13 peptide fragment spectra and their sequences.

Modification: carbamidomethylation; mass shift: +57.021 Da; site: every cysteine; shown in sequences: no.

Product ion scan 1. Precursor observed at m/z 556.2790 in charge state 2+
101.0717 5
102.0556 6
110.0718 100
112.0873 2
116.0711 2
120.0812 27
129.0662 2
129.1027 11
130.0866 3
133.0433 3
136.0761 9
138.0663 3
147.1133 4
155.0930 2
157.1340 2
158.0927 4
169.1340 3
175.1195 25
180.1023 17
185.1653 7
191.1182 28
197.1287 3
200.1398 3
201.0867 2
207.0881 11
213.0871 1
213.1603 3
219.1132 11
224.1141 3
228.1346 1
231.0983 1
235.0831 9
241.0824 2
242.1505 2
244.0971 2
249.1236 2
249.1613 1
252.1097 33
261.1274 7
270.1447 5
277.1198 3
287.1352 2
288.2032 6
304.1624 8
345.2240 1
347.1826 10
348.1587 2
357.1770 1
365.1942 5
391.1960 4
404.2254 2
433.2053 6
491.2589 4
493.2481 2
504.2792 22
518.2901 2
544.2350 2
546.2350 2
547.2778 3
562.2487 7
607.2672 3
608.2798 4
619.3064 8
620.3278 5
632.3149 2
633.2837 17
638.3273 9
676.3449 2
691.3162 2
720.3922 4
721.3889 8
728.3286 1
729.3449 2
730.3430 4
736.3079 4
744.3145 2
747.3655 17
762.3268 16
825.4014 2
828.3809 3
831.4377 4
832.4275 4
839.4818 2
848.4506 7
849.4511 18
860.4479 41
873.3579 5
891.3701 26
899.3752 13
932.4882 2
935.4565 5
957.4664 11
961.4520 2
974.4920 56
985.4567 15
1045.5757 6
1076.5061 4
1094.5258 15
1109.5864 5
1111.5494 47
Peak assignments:
101.0717	Q immonium
102.0556	E immonium
110.0718	H immonium
112.0873	R-NH3 immonium
158.0927	y1-NH3+
175.1195	y1+
200.1398	int(NL-CO)
224.1141	a2+
228.1346	int(NL)
235.0831	b2-NH3+
242.1505	int(LQ)
252.1097	b2+
287.1352	y2-NH3+
304.1624	y2+
347.1826	b3-H2O+
357.1770	int(LQD)
365.1942	b3+
391.1960	y3+
493.2481	b4+
504.2792	y4+
547.2778	prec-H2O++
608.2798	b5+
619.3064	y5+
730.3430	y6-NH3+
747.3655	y6+
860.4479	y7+
957.4664	y8-NH3+
974.4920	y8+
1111.5494	prec+
Proposed sequence: HNLQDLSER (very strong, 99%)
Calculated monoisotopic mass: 1110.5418 Da
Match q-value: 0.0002
Species: Trypanosoma brucei

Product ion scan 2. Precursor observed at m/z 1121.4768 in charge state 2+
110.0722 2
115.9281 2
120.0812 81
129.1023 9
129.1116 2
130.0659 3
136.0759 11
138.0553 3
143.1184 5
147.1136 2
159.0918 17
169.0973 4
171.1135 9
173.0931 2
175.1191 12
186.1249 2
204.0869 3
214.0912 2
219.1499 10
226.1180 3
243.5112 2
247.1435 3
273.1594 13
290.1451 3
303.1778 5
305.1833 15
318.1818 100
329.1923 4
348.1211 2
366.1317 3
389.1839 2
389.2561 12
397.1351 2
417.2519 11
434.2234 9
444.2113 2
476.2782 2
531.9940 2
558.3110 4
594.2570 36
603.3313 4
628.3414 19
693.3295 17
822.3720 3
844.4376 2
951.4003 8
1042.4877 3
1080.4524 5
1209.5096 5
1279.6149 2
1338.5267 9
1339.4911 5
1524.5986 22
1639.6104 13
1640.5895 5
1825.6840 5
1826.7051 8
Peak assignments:
120.0812	F immonium
129.1023	y1-H2O+
143.1184	a2+
147.1136	y1+
159.0918	W immonium
171.1135	b2+
219.1499	int(FV-CO)
247.1435	int(FV)
305.1833	y3+
318.1818	b3+
389.2561	a4+
417.2519	b4+
434.2234	y4+
594.2570	y5+
603.3313	b5+
693.3295	y6+
822.3720	y7+
951.4003	y8+
1080.4524	y9+
1209.5096	y10+
1338.5267	y11+
1524.5986	y13+
1639.6104	y14+
1825.6840	y15+
Proposed sequence: GLFVWDGEEEEEEVCEGTK (very strong, 99%)
Calculated monoisotopic mass: 2240.9420 Da
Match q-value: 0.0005
Species: Trypanosoma brucei

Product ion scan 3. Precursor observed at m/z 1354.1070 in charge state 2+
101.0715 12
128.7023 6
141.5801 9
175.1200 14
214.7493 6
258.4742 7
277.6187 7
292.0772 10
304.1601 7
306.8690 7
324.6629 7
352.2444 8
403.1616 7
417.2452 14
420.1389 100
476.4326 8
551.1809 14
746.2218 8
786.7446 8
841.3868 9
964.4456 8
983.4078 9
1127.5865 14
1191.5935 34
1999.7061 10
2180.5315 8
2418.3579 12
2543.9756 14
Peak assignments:
101.0715	Q immonium
175.1200	y1+
292.0772	b2+
304.1601	y2+
417.2452	y3+
420.1389	b3+
551.1809	b4+
1191.5935	y10+
Proposed sequence: CMQMLESGSYESIASDLM(+15.99)QLIER (strong, 90%)
Calculated monoisotopic mass: 2706.2009 Da
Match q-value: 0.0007
Species: Trypanosoma brucei

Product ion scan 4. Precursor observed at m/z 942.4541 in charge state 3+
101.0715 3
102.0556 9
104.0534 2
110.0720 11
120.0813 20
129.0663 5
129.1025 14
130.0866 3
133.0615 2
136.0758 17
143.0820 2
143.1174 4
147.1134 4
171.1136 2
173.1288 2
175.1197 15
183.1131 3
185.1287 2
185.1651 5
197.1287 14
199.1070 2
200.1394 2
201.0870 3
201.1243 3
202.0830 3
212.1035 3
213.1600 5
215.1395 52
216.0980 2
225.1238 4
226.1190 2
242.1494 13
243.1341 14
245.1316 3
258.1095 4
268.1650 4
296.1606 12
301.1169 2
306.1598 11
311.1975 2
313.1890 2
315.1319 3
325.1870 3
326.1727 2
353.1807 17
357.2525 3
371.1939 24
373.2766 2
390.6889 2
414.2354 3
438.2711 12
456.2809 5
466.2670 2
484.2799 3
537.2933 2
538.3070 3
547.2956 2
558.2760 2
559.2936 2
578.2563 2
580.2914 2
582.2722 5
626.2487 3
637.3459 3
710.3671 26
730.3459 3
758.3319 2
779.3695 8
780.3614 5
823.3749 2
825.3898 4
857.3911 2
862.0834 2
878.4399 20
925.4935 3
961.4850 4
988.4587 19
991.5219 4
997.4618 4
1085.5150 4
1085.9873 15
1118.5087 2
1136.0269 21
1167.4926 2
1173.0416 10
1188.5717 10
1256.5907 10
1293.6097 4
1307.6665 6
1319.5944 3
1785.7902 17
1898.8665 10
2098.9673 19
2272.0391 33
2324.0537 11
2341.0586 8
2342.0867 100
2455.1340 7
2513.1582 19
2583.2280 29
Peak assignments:
101.0715	int(AG-CO)
102.0556	a1+
104.0534	M immonium
110.0720	H immonium
120.0813	F immonium
129.0663	int(AG)
136.0758	Y immonium
143.0820	int(AA)
143.1174	int(GI-CO)
171.1136	int(GI)
173.1288	int(TV-CO)
175.1197	y1+
183.1131	int(TV-H2O)
185.1287	int(IA)
201.0870	int(AE)
201.1243	int(TV)
215.1395	a2+
225.1238	b2-H2O+
242.1494	int(IAG)
243.1341	b2+
296.1606	b3-H2O+
306.1598	y2+
313.1890	int(AGIA)
353.1807	b4-H2O+
371.1939	b4+
456.2809	a5+
466.2670	b5-H2O+
484.2799	b5+
582.2722	y4+
710.3671	y5+
825.3898	y6+
988.4587	y7+
1085.5150	y18++
1136.0269	y19++
1188.5717	y9+
1256.5907	y22++
1785.7902	y14+
1898.8665	y15+
2098.9673	y17+
2324.0537	y20-H2O+
2342.0867	y20+
2583.2280	y23+
Proposed sequence: EIAGIATAAELHEEAMTVYDKFEMR (very strong, 99%)
Calculated monoisotopic mass: 2824.3412 Da
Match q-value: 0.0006
Species: Trypanosoma brucei

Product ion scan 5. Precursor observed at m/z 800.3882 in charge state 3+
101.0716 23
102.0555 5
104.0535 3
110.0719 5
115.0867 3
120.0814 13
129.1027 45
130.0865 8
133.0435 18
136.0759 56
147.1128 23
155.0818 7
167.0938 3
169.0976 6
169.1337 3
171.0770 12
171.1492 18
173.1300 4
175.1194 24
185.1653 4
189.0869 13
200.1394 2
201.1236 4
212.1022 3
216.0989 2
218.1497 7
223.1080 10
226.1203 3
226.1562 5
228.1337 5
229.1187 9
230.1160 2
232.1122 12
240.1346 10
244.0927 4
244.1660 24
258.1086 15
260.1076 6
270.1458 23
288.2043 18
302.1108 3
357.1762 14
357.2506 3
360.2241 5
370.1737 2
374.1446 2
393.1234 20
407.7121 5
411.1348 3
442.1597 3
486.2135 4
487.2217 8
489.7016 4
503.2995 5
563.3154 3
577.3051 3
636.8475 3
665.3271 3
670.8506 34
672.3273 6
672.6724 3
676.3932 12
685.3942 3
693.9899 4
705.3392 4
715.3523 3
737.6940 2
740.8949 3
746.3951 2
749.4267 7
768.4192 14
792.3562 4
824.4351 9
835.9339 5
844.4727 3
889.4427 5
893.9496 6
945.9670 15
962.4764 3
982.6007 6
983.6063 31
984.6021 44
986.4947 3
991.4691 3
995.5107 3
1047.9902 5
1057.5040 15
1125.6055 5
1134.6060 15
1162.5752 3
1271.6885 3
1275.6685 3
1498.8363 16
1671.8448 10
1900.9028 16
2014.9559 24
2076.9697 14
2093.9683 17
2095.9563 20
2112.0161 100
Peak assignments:
101.0716	Q immonium
102.0555	E immonium
110.0719	H immonium
120.0814	F immonium
171.0770	b2-H2O+
175.1194	y1+
189.0869	b2+
216.0989	int(GGT)
270.1458	b3-H2O+
442.1597	int(PNDD)
503.2995	y4+
737.6940	y21+++
749.4267	y6+
835.9339	y16++
1047.9902	y20-NH3++
1134.6060	y11+
1271.6885	y12+
1900.9028	y18+
2014.9559	y19+
2093.9683	y20-H2O+
2112.0161	y20+
Proposed sequence: STVPNDDGVENHGGGTLFVTVQR (strong, 90%)
Calculated monoisotopic mass: 2398.1513 Da
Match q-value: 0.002
Species: Trypanosoma brucei

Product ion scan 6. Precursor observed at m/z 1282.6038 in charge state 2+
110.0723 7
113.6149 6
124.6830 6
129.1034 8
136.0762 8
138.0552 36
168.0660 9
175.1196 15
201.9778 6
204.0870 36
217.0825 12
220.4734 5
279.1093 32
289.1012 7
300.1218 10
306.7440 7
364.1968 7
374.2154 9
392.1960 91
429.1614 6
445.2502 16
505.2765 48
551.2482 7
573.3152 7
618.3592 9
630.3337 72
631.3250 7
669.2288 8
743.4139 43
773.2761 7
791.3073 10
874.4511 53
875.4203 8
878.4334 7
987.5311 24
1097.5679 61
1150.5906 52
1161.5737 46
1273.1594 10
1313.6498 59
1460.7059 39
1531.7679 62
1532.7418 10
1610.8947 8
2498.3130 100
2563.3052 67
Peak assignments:
136.0762	Y immonium
175.1196	y1+
217.0825	b2+
300.1218	b3-H2O+
374.2154	y3+
429.1614	b4-H2O+
445.2502	y4+
573.3152	y5+
630.3337	y6+
743.4139	y7+
791.3073	b7+
874.4511	y8+
878.4334	y15-H2O++
987.5311	y9+
1150.5906	y10+
1313.6498	y11+
1531.7679	y13+
Proposed sequence: SETESEQEIAFYYLMLGQAAQR (very strong, 99%)
Calculated monoisotopic mass: 2563.1901 Da
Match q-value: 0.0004
Species: Trypanosoma brucei

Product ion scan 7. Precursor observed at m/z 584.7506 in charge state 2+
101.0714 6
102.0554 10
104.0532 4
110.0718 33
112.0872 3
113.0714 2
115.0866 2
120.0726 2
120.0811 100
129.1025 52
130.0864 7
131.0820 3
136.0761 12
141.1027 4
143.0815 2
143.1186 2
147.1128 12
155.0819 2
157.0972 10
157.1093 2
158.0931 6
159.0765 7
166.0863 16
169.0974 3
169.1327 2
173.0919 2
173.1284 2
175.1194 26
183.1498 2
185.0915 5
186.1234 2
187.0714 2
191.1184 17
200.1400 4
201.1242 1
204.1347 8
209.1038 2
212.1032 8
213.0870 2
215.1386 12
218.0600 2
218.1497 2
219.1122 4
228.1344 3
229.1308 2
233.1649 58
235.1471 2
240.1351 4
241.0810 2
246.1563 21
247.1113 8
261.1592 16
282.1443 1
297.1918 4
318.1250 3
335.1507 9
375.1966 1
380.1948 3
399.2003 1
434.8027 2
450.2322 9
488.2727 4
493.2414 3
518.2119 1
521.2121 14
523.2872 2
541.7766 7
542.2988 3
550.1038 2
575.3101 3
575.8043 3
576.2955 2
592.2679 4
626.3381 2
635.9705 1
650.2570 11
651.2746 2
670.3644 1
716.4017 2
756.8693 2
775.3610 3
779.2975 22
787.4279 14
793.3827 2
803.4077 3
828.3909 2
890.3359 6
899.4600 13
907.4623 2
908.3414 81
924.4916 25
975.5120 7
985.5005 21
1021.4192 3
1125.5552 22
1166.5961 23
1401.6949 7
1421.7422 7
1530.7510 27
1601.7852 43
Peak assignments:
102.0554	E immonium
112.0872	R-NH3 immonium
120.0811	F immonium
157.1093	y1-H2O+
158.0931	y1-NH3+
175.1194	y1+
233.1649	a2+
261.1592	b2+
318.1250	y2-NH3+
335.1507	y2+
521.2121	y4+
650.2570	y5+
779.2975	y6+
890.3359	y7-H2O+
908.3414	y7+
1021.4192	y8+
Proposed sequence: FIEEEGECR (very strong, 99%)
Calculated monoisotopic mass: 1167.4866 Da
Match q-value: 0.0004
Species: Trypanosoma brucei

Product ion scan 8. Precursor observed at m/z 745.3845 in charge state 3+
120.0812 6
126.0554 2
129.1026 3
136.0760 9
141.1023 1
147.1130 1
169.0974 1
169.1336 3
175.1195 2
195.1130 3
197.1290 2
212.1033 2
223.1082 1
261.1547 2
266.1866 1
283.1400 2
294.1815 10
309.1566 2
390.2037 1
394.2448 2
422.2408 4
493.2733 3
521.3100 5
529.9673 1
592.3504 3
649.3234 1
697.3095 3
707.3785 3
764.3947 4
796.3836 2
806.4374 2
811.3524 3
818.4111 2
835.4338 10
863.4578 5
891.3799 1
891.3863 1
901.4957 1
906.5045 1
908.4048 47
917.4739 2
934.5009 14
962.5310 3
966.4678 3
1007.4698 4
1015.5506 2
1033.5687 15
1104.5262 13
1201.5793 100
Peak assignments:
120.0812	F immonium
141.1023	a2+
169.0974	b2+
169.1336	int(VP-CO)
175.1195	y1+
195.1130	int(PP)
197.1290	int(VP)
212.1033	int(PN)
294.1815	int(VPP)
309.1566	int(PPN)
422.2408	int(PPNI)
493.2733	b5+
521.3100	int(PPNIV)
592.3504	b6+
697.3095	y5+
811.3524	y6+
818.4111	b9-NH3+
835.4338	b9+
891.3799	y7-NH3+
906.5045	a10+
908.4048	y7+
917.4739	b10-NH3+
934.5009	b10+
1007.4698	y8+
1015.5506	b11-H2O+
1033.5687	b11+
1104.5262	y9+
1201.5793	y10+
Proposed sequence: APPNIVGGEVVPPVPNFCQSR (very strong, 99%)
Calculated monoisotopic mass: 2233.1314 Da
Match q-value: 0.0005
Species: Trypanosoma brucei

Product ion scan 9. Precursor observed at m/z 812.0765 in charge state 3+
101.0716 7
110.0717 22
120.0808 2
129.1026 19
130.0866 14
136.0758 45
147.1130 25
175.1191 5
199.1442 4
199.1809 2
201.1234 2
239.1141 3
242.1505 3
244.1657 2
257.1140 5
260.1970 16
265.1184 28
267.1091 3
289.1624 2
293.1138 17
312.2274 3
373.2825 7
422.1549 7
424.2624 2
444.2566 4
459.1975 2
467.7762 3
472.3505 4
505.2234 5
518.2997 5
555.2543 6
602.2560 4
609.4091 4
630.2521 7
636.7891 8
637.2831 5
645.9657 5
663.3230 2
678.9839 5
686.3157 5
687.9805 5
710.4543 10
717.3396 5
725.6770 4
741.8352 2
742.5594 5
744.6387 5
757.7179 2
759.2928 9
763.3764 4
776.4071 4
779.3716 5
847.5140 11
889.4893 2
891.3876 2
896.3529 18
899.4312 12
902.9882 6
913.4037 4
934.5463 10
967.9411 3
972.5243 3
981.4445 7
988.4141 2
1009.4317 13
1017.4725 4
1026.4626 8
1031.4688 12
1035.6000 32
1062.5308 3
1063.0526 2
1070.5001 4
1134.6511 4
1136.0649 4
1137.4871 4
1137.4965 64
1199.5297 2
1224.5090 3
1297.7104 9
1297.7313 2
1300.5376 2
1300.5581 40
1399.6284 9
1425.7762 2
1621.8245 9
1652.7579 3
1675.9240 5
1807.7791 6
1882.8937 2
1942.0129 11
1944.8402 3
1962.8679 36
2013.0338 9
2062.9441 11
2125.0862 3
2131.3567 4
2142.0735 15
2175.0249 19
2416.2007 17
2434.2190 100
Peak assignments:
101.0716	Q immonium
110.0717	H immonium
129.1026	y1-H2O+
130.0866	y1-NH3+
136.0758	Y immonium
147.1130	y1+
201.1234	int(VT)
239.1141	int(HT)
242.1505	int(LQ)
260.1970	y2+
265.1184	a2+
267.1091	int(HE)
293.1138	b2+
373.2825	y3+
422.1549	b3+
424.2624	y7++
467.7762	y8++
472.3505	y4+
505.2234	b8++
518.2997	y9++
602.2560	a5+
609.4091	y5+
630.2521	b5+
710.4543	y6+
741.8352	b12-H2O++
757.7179	y19+++
759.2928	b6+
847.5140	y7+
896.3529	b7+
902.9882	y15++
913.4037	b15++
934.5463	y8+
981.4445	a8+
1009.4317	b8+
1031.4688	b17++
1035.6000	y9+
1063.0526	y18-NH3++
1134.6511	y10+
1136.0649	y19++
1137.4965	b9+
1297.7313	y11+
1300.5581	b10+
1399.6284	b11+
1425.7762	y12+
1675.9240	y14+
1807.7791	b15-H2O+
1942.0129	y16+
1944.8402	b16-H2O+
1962.8679	b16+
2125.0862	y18-NH3+
2175.0249	b18+
2434.2190	prec+
Proposed sequence: YEEAHEHLQYVTSHTHVLLK (very strong, 99%)
Calculated monoisotopic mass: 2433.2077 Da
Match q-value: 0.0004
Species: Trypanosoma brucei

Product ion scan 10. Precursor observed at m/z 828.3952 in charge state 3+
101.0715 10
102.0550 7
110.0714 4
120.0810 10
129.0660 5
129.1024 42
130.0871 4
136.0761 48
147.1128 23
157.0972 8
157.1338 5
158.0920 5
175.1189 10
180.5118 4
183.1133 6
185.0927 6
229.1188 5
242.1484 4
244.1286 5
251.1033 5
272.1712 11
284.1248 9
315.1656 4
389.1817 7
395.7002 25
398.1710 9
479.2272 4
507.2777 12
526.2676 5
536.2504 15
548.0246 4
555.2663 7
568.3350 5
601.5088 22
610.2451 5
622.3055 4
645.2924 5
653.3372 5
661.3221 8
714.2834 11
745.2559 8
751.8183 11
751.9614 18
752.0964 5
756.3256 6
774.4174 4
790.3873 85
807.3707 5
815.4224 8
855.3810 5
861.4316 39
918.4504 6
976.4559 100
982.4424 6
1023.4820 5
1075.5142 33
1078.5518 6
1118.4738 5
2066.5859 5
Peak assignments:
101.0715	Q immonium
120.0810	F immonium
129.1024	a2+
130.0871	y1-NH3+
136.0761	Y immonium
147.1128	y1+
157.0972	b2+
185.0927	int(PS)
244.1286	b3+
251.1033	int(SY)
284.1248	int(DAP)
389.1817	b4-H2O+
395.7002	y8++
398.1710	int(SYF)
507.2777	y5+
536.2504	b5-H2O+
622.3055	y6+
653.3372	b6+
790.3873	y8+
861.4316	y9+
976.4559	y10+
1075.5142	y11+
Proposed sequence: GVSYFVGGGPSSGQQVDAPADSSSVK (strong, 90%)
Calculated monoisotopic mass: 2482.1612 Da
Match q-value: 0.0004
Species: Trypanosoma brucei

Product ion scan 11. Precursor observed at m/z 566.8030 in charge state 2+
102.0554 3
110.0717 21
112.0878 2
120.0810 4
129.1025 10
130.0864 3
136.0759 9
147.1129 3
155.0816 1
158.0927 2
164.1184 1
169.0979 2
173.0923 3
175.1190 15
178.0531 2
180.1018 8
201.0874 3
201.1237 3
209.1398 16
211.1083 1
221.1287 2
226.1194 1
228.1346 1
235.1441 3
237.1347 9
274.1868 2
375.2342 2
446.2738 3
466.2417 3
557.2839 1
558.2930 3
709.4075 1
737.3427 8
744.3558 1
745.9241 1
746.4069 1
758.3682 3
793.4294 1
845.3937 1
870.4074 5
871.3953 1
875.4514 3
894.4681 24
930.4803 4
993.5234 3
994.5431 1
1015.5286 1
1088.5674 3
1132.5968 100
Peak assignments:
102.0554	E immonium
112.0878	R-NH3 immonium
158.0927	y1-NH3+
175.1190	y1+
375.2342	y3+
558.2930	prec-NH3++
746.4069	y6+
758.3682	b6+
845.3937	b7+
875.4514	y7+
1132.5968	prec+
Proposed sequence: TREELESLR (strong, 90%)
Calculated monoisotopic mass: 1131.5884 Da
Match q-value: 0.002
Species: Trypanosoma brucei

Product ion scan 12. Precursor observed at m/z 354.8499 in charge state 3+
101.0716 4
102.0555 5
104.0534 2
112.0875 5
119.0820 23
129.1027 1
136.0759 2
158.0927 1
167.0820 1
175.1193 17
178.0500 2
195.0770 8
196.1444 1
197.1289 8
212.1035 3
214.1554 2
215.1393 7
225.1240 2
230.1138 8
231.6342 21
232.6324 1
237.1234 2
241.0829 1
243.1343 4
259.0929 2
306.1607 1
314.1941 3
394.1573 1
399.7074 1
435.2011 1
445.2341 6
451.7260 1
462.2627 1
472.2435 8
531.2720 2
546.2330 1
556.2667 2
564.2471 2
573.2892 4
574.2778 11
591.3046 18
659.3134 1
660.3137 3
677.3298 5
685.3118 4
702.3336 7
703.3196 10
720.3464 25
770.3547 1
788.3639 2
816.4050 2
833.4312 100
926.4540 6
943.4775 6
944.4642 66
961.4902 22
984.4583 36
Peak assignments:
101.0716	Q immonium
102.0555	E immonium
104.0534	M immonium
112.0875	R-NH3 immonium
158.0927	y1-NH3+
175.1193	y1+
212.1035	b2-H2O+
215.1393	int(LE-CO)
225.1240	int(LE-H2O)
230.1138	b2+
231.6342	y3++
241.0829	int(EE-H2O)
243.1343	int(LE)
259.0929	int(EE)
314.1941	y2-NH3+
445.2341	y3-NH3+
462.2627	y3+
472.2435	b4+
546.2330	int(EEMR)
573.2892	y4-H2O+
574.2778	y4-NH3+
591.3046	y4+
702.3336	y5-H2O+
703.3196	y5-NH3+
720.3464	y5+
816.4050	y6-NH3+
833.4312	y6+
943.4775	y7-H2O+
944.4642	y7-NH3+
961.4902	y7+
Proposed sequence: TQLEEMRR (very strong, 99%)
Calculated monoisotopic mass: 1061.5288 Da
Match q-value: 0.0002
Species: Trypanosoma brucei

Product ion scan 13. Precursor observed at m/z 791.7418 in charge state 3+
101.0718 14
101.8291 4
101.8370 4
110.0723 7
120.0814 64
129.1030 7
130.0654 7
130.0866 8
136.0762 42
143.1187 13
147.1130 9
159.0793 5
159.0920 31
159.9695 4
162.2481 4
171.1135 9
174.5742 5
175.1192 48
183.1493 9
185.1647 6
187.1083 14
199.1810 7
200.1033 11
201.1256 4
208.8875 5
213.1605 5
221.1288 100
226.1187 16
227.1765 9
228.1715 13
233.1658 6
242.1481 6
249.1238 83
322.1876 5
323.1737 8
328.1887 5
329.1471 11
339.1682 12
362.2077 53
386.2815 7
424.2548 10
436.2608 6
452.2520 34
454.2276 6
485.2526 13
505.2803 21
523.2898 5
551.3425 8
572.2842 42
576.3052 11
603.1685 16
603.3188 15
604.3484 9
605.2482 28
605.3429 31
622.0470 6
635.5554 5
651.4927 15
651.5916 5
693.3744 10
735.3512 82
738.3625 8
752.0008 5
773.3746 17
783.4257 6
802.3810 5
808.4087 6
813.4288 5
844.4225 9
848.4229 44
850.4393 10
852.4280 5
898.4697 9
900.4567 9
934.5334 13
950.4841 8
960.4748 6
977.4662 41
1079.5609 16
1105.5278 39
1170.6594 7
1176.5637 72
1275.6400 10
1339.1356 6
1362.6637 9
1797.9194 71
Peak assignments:
101.0718	Q immonium
120.0814	F immonium
136.0762	Y immonium
143.1187	int(VA-CO)
171.1135	int(VA)
175.1192	y1+
185.1647	int(LV-CO)
187.1083	int(SV)
200.1033	int(AQ)
201.1256	int(LS)
213.1605	int(LV)
221.1288	a2+
226.1187	int(PQ)
242.1481	int(QL)
249.1238	b2+
322.1876	y2+
323.1737	int(PPQ)
328.1887	int(LVD)
329.1471	int(AQE)
362.2077	b3+
485.2526	y3+
523.2898	int(PPQLS)
572.2842	y4+
576.3052	b5+
735.3512	y5+
848.4229	y6+
898.4697	b8+
977.4662	y7+
1105.5278	y8+
1176.5637	y9+
1275.6400	y10+
1362.6637	y11+
1797.9194	y15+
Proposed sequence: TFLVDPPQLSVAQEIYSYFR (very strong, 99%)
Calculated monoisotopic mass: 2372.2052 Da
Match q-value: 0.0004
Species: Trypanosoma brucei

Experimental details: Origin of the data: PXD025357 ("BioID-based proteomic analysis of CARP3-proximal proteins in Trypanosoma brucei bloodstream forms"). The material is from Trypanosoma brucei. The study asks which proteins lie close to the flagellar tip protein CARP3, which is needed for social motility and tsetse fly salivary gland colonization in Trypanosoma brucei. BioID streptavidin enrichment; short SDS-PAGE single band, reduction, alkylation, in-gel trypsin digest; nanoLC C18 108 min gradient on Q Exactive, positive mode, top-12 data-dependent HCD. The protease used was trypsin. Acquired on Q Exactive. Where isotope peaks gave a fragment's charge, it was converted to its singly charged m/z.